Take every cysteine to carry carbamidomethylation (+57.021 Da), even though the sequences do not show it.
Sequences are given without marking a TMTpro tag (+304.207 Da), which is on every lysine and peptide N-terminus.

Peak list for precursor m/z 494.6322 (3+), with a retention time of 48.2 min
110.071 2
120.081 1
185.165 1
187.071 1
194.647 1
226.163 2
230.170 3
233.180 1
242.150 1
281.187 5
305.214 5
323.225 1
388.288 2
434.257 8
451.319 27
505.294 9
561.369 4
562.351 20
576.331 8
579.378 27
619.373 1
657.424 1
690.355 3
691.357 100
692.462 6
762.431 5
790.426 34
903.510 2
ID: EAADVIQK [almost certain, 99%]
Theoretical neutral mass: 1480.8746 Da | Precursor mass error: +0.1 ppm | Protein: Exocyst complex component 5 (Exoc5, P97878) | Location: 158-165
Assigned peaks: 691.36: b4, 790.43: b5, 579.38: y2, 451.32: y1, 562.35: y2-NH3, 505.29: b2, 576.33: b3, 434.26: b1, 692.46: y3, 762.43: a5, 305.21: tag ion, 561.37: y2-H2O, 903.51: b6, 226.16: y1++, 242.15: int. IQ, 187.07: int. AD

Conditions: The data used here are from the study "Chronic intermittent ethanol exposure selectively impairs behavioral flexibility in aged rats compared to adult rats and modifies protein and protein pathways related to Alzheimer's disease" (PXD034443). organism=Rattus norvegicus. The proteins underwent trypsin digestion. Mass spectrometer used: Q Exactive HF.